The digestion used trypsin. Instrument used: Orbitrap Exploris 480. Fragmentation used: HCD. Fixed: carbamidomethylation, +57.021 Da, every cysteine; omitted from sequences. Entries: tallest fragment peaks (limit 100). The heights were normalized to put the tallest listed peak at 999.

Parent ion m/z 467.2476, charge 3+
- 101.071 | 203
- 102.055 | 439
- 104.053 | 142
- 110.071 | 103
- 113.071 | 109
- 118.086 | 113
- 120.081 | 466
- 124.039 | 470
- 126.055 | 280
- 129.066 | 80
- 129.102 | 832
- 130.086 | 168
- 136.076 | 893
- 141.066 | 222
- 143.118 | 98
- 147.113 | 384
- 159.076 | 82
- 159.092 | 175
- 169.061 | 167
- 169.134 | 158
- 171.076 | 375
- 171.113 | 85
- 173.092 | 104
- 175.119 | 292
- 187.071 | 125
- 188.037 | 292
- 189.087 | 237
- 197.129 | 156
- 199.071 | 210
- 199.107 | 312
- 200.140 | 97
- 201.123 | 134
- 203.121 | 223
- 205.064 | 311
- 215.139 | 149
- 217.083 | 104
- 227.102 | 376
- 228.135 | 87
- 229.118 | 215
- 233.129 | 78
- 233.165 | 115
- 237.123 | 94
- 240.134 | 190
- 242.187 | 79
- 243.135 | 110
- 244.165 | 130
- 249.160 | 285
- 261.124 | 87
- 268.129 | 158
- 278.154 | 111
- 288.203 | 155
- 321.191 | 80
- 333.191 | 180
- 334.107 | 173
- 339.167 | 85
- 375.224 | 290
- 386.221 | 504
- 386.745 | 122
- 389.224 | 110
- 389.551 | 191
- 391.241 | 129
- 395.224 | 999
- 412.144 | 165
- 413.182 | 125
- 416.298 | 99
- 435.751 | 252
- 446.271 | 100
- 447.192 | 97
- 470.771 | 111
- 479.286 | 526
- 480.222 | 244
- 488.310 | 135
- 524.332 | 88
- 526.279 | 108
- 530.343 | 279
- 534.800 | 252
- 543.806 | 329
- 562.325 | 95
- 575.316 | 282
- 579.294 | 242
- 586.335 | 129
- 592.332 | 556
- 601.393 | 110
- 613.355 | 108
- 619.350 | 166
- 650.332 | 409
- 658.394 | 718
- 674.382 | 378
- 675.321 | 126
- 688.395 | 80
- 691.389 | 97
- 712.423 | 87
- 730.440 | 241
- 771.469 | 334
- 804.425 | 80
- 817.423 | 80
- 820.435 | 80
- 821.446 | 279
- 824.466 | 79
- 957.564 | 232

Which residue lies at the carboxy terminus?
Arginine, R.

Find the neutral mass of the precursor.
In daltons, 1398.721, from (m/z − 1.00728) × 3.

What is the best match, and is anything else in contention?
ESPEWLQNKLR - confident, 99%

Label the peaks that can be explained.
101.071 is immonium Q, 102.055 is a(1), 159.092 is immonium W, 175.119 is y(1), 189.087 is a(2), 199.071 is b(2)-18, 200.140 is y(3)-17^2, 217.083 is b(2), 288.203 is y(2), 321.191 is y(5)-17^2, 395.224 is y(9)^3, 413.182 is internal-PEW, 416.298 is y(3), 470.771 is y(7)-17^2, 479.286 is y(7)^2, 530.343 is y(4), 534.800 is y(8)-18^2, 543.806 is y(8)^2, 592.332 is y(9)^2, 658.394 is y(5), 957.564 is y(7)
Probably mixed in: GM(+15.99)ELIKEV [z=2] - 118.086 is y(1), 205.064 is b(2), 334.107 is b(3), 375.224 is y(3), 447.192 is b(4), 488.310 is y(4), 601.393 is y(5)